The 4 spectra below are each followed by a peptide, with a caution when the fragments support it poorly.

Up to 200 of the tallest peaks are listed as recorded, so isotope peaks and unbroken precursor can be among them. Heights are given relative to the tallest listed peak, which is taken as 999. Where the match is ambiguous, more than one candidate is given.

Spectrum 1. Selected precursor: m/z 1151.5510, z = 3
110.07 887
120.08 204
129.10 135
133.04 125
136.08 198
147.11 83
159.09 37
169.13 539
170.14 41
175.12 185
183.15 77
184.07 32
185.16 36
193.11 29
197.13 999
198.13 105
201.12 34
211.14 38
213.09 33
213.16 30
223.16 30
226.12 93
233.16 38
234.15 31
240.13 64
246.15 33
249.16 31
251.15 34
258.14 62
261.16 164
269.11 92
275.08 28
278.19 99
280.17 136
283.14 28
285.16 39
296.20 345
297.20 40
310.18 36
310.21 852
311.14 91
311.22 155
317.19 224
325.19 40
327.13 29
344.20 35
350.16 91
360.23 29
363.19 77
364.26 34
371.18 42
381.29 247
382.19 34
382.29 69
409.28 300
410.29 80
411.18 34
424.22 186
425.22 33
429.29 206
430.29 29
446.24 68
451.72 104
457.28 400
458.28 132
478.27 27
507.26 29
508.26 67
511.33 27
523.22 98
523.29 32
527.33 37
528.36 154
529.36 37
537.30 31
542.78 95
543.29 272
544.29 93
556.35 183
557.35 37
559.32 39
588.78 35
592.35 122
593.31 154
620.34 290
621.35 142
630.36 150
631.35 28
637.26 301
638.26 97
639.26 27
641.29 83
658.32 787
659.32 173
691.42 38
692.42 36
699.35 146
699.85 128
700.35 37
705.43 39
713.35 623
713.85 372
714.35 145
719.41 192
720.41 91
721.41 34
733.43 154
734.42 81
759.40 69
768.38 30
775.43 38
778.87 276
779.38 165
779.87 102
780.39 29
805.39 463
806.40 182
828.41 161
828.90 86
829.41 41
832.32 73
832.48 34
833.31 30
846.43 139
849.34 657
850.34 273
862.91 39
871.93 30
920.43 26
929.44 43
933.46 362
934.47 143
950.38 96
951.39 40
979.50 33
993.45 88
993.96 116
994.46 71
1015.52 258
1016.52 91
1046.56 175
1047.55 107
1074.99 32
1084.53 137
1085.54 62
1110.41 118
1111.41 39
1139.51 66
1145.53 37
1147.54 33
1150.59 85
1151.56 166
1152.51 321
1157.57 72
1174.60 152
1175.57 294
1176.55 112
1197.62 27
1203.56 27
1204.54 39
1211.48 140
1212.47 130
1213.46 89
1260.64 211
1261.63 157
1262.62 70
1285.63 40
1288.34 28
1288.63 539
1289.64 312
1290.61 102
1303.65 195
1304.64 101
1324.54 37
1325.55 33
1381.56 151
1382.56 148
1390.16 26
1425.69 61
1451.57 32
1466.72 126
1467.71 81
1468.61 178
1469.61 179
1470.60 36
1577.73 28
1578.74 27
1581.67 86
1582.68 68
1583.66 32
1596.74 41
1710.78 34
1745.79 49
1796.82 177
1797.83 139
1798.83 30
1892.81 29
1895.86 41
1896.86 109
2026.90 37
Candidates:
#1 RATVDDFPLC(cam)IHMVSNEYEQLSSEALEAAR as its M+1 isotope 98%
Calculated mass: 3450.6184 Da
Observed mass: 3451.631 Da (M+1 peak)
Stretches of unproven order: R1-D5, N16-E17
Explained peaks: 110.07 -> immonium H, 120.08 -> immonium F, 133.04 -> immonium C(cam), 136.08 -> immonium Y, 175.12 -> y1, 183.15 -> int(PL-CO), 201.12 -> int(TV), 211.14 -> int(PL), 223.16 -> int(IH-CO), 246.15 -> y2, 251.15 -> int(IH), 269.11 -> int(HM), 280.17 -> y5++, 317.19 -> y3, 371.18 -> int(PLC(cam)), 382.19 -> int(IHM), 411.18 -> int(C(cam)IH), 446.24 -> y4, 451.72 -> b8++, 508.26 -> b9++, 543.29 -> b5, 559.32 -> y5, 630.36 -> y6, 641.29 -> b6-NH3, 658.32 -> b6, 659.32 -> b6 isotope, 713.35 -> b12++, 713.85 -> b12++ isotope, 714.35 -> b12++ 2nd isotope, 759.40 -> y7, 778.87 -> b13++, 779.38 -> b13++ isotope, 805.39 -> b7, 828.41 -> b14++, 846.43 -> y8, 862.91 -> b15-H2O++, 871.93 -> b15++, 920.43 -> b16-NH3++, 933.46 -> y9, 934.47 -> y9 isotope, 993.45 -> b17++, 993.96 -> b17++ isotope, 994.46 -> b17++ 2nd isotope, 1015.52 -> b9, 1016.52 -> b9 isotope, 1046.56 -> y10, 1074.99 -> b18++, 1139.51 -> b19++, 1145.53 -> parent-NH3+++, 1157.57 -> y11-NH3, 1174.60 -> y11, 1175.57 -> b10, 1203.56 -> b20++, 1260.64 -> a11, 1285.63 -> y12-H2O, 1288.63 -> b11, 1289.64 -> b11 isotope, 1303.65 -> y12, 1425.69 -> b12, 1466.72 -> y13, 1577.73 -> y14-H2O, 1578.74 -> y14-H2O isotope, 1796.82 -> y16, 1797.83 -> y16 isotope, 1798.83 -> y16 2nd isotope, 1895.86 -> y17, 1896.86 -> y17 isotope, 2026.90 -> y18

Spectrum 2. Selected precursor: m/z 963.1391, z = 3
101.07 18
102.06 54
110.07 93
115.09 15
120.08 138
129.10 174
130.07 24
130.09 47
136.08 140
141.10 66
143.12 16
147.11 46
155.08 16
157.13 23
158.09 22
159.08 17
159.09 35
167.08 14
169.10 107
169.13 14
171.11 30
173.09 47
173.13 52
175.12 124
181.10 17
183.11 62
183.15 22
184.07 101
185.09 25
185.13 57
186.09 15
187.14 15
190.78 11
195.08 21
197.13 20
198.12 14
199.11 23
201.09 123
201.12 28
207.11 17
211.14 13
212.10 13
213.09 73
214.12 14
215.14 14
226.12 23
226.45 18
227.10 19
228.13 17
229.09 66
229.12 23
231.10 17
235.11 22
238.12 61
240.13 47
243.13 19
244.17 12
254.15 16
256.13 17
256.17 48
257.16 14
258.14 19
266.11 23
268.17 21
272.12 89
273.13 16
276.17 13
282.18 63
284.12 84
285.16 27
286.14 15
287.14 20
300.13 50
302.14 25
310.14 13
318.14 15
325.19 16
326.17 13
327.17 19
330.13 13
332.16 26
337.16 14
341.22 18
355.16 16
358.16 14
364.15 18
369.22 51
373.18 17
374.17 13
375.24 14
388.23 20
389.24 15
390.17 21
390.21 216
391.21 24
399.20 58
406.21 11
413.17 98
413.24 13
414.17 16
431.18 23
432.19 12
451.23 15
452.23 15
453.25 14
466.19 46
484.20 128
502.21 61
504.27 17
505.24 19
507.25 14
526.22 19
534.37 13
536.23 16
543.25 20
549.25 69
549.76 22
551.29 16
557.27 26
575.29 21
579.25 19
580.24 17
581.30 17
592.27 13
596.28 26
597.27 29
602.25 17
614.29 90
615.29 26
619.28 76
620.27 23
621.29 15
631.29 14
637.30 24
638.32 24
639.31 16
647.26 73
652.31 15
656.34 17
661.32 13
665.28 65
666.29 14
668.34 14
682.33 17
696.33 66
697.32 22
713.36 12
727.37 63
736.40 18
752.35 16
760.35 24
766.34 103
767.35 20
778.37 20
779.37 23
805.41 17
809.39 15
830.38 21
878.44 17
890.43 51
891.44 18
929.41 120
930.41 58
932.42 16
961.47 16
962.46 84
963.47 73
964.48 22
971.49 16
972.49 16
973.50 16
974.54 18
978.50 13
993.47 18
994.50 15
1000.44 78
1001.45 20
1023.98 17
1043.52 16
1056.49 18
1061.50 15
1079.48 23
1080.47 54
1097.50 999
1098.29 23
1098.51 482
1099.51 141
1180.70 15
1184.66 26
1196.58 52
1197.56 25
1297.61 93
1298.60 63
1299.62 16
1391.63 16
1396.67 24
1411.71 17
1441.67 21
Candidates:
#1 ETAEAYLGGTVNNAVVTVPAYFNDSQR as its M+1 isotope 98%
Calculated mass: 2885.3832 Da
Observed mass: 2886.395 Da (M+1 peak)
Stretches of unproven order: E1-T2, G8-T10, V11-A14, S25-Q26
Explained peaks: 101.07 -> immonium Q, 102.06 -> a1, 120.08 -> immonium F, 136.08 -> immonium Y, 141.10 -> int(PA-CO), 143.12 -> int(LG-CO), 155.08 -> int(TA-H2O), 158.09 -> y1-NH3, 159.08 -> int(GT), 169.10 -> int(PA), 169.13 -> int(VP-CO), 171.11 -> int(LG), 173.09 -> int(TA), 173.13 -> int(TV-CO), 175.12 -> y1, 183.11 -> int(TV-H2O), 186.09 -> int(NA), 197.13 -> int(VP), 201.09 -> int(AE), 201.12 -> int(TV), 207.11 -> int(AY-CO), 213.09 -> b2-H2O, 214.12 -> int(VN), 228.13 -> int(LGG), 229.09 -> int(NN), 231.10 -> b2, 235.11 -> int(AY), 240.13 -> int(GTV-H2O), 258.14 -> int(GTV), 268.17 -> int(VPA), 272.12 -> int(AEA), 273.13 -> int(AEA) isotope, 284.12 -> b3-H2O, 285.16 -> int(NAV), 300.13 -> int(NNA), 302.14 -> b3, 310.14 -> y5++, 332.16 -> int(PAY), 364.15 -> int(EAY), 373.18 -> y3-NH3, 390.21 -> y3, 391.21 -> y3 isotope, 399.20 -> int(VNNA), 413.17 -> b4-H2O, 431.18 -> b4, 432.19 -> b4 isotope, 484.20 -> b5-H2O, 502.21 -> b5, 505.24 -> y4, 549.25 -> y9++, 602.25 -> y5-NH3, 619.28 -> y5, 647.26 -> b6-H2O, 665.28 -> b6, 666.29 -> b6 isotope, 760.35 -> b7-H2O, 766.34 -> y6, 767.35 -> y6 isotope, 778.37 -> b7, 779.37 -> b7 isotope, 929.41 -> y7, 930.41 -> y7 isotope, 993.47 -> b10, 1000.44 -> y8, 1001.45 -> y8 isotope, 1079.48 -> y9-H2O, 1080.47 -> y9-NH3, 1097.50 -> y9, 1098.51 -> y9 isotope, 1099.51 -> y9 2nd isotope, 1196.58 -> y10, 1297.61 -> y11, 1391.63 -> b14, 1396.67 -> y12

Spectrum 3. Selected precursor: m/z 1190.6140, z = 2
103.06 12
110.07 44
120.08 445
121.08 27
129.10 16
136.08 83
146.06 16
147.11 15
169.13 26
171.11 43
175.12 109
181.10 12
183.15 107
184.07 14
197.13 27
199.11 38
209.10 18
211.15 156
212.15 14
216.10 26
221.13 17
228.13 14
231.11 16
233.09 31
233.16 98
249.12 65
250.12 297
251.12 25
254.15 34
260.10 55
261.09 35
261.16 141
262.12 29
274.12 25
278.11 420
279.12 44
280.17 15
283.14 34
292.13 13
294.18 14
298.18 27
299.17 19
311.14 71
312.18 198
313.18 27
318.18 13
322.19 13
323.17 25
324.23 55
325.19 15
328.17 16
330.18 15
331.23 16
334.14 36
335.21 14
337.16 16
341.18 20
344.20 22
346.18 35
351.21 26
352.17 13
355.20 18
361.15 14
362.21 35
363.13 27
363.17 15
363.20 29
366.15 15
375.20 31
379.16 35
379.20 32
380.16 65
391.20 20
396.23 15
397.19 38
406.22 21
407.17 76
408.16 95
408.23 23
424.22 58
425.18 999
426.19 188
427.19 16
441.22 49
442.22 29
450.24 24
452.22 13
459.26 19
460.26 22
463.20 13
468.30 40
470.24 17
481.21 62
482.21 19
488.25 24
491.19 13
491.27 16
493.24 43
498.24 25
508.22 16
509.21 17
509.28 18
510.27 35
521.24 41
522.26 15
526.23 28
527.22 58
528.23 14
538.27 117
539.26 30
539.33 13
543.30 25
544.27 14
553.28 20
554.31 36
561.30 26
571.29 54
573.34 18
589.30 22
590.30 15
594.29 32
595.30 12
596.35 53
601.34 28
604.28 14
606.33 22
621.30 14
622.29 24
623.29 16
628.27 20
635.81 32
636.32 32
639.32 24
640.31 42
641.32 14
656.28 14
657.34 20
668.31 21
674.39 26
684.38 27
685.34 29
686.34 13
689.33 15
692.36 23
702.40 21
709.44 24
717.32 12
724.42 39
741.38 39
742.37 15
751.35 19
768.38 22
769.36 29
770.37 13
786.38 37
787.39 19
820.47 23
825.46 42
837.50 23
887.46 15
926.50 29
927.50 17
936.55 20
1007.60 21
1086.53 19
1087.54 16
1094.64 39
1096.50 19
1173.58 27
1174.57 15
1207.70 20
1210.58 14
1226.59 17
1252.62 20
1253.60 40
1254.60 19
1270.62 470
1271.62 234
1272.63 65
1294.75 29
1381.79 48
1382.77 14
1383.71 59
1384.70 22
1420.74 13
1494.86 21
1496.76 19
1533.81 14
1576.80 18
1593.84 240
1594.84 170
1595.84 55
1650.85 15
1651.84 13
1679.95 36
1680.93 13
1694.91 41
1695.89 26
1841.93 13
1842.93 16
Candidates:
#1 NYFLFTPLLPSC(cam)TTGLIEHR as its M+1 isotope 99%
Calculated mass: 2378.2093 Da
Observed mass: 2379.213 Da (M+1 peak)
Stretches of unproven order: N1-Y2, P7-L8, P10-S11, G15-I17
Explained peaks: 110.07 -> immonium H, 120.08 -> immonium F, 121.08 -> immonium F isotope, 136.08 -> immonium Y, 171.11 -> int(GL), 175.12 -> y1, 181.10 -> int(TP-H2O), 183.15 -> int(PL-CO), 199.11 -> int(TP), 211.15 -> int(PL), 212.15 -> int(PL) isotope, 221.13 -> int(FT-CO), 231.11 -> int(FT-H2O), 233.16 -> int(FL-CO), 249.12 -> int(FT), 250.12 -> a2, 251.12 -> a2 isotope, 260.10 -> b2-H2O, 261.09 -> b2-NH3, 261.16 -> int(FL), 278.11 -> b2, 279.12 -> b2 isotope, 280.17 -> int(LPS-H2O), 283.14 -> int(YF-CO), 298.18 -> int(LPS), 311.14 -> int(YF), 312.18 -> y2, 313.18 -> y2 isotope, 324.23 -> int(PLL), 328.17 -> int(FTP-H2O), 344.20 -> int(LFT-H2O), 346.18 -> int(FTP), 362.21 -> int(LFT), 397.19 -> a3, 407.17 -> b3-H2O, 408.16 -> b3-NH3, 408.23 -> int(FLF), 424.22 -> int(YFL), 425.18 -> b3, 426.19 -> b3 isotope, 427.19 -> b3 2nd isotope, 441.22 -> y3, 442.22 -> y3 isotope, 459.26 -> int(LFTP), 509.28 -> int(FLFT), 510.27 -> a4, 521.24 -> b4-NH3, 538.27 -> b4, 635.81 -> y11++, 657.34 -> a5, 668.31 -> b5-NH3, 685.34 -> b5, 686.34 -> b5 isotope, 692.36 -> y12++, 724.42 -> y6, 768.38 -> b6-H2O, 769.36 -> b6-NH3, 770.37 -> b6-NH3 isotope, 786.38 -> b6, 787.39 -> b6 isotope, 825.46 -> y7, 926.50 -> y8, 927.50 -> y8 isotope, 1086.53 -> y9, 1087.54 -> y9 isotope, 1252.62 -> y11-H2O, 1253.60 -> y11-NH3, 1254.60 -> y11-NH3 isotope, 1270.62 -> y11, 1271.62 -> y11 isotope, 1272.63 -> y11 2nd isotope, 1383.71 -> y12, 1593.84 -> y14, 1594.84 -> y14 isotope, 1595.84 -> y14 2nd isotope, 1694.91 -> y15

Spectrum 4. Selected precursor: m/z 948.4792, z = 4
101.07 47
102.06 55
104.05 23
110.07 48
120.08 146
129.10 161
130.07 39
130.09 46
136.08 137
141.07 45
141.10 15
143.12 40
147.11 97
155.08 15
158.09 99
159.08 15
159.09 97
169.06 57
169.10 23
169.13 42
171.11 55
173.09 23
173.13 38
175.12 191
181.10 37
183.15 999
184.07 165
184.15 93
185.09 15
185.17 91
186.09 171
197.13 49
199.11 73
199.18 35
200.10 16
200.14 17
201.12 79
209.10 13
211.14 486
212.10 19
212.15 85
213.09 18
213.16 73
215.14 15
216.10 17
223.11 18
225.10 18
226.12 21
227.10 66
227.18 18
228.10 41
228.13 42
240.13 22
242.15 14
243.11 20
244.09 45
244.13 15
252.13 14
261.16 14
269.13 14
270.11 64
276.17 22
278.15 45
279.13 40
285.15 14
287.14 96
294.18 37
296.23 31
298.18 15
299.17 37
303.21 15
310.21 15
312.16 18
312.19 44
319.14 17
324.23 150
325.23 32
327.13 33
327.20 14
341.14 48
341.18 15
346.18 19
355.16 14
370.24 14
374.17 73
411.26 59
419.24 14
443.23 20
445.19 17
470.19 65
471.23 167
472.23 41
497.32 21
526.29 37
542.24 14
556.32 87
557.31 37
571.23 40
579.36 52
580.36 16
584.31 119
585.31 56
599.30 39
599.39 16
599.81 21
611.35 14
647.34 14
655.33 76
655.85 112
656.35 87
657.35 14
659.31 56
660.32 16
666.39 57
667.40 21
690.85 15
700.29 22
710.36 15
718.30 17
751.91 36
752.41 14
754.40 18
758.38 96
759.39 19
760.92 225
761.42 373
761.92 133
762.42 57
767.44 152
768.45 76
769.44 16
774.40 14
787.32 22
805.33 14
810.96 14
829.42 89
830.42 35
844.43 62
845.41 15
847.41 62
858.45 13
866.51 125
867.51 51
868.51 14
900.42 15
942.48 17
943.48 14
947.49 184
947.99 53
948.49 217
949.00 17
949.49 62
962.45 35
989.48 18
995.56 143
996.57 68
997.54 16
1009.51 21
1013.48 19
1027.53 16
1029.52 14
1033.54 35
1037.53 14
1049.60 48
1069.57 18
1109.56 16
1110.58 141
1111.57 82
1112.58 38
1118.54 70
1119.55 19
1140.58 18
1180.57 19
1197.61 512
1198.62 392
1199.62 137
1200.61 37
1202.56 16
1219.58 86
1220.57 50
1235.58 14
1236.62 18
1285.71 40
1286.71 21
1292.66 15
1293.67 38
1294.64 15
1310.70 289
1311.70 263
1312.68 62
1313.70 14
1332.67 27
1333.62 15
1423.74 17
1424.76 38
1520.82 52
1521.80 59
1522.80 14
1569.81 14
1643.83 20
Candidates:
#1 NATPENETFSILPDKGNFVAPTLLTGVDHTMTVMK as its M+2 isotope 60%
#2 NATPENETFSILPDKGN(deam)FVAPTLLTGVDHTMTVMK as its M+1 isotope 20%
#3 NATPEN(deam)ETFSILPDKGNFVAPTLLTGVDHTMTVMK as its M+1 isotope 10%
The 1 Da shift has two readings: isotope or deamidation.
Observed mass: 3789.888 Da (M+2 peak)
Explained peaks, taking the likeliest candidate: 102.06 -> immonium E, 104.05 -> immonium M, 110.07 -> immonium H, 120.08 -> immonium F, 129.10 -> y1-H2O, 130.09 -> y1-NH3, 147.11 -> y1, 158.09 -> a2, 169.06 -> b2-NH3, 186.09 -> b2, 269.13 -> b3-H2O, 270.11 -> b3-NH3, 278.15 -> y2, 287.14 -> b3, 710.36 -> y6, 829.42 -> b15++, 847.41 -> y7, 962.45 -> y8, 1029.52 -> y19-NH3++, 1118.54 -> y10, 1119.55 -> y10 isotope, 1202.56 -> y11-NH3, 1219.58 -> y11, 1236.62 -> y23++, 1332.67 -> y12

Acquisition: Species of origin: Neurospora crassa. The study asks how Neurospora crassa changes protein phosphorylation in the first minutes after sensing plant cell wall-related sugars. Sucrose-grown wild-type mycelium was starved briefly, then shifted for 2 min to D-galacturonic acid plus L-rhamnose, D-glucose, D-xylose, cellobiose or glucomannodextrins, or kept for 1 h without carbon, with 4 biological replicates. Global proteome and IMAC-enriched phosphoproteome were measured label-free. Conditions of this sample: strain: FGSC 2489; genotype: wild type; medium: Vogel's salts, pre-grown on 2% sucrose; treatment: D-galacturonic acid + L-rhamnose; dose: 1 mM each; time: 2 minute. Protease: trypsin. Instrument | Q Exactive.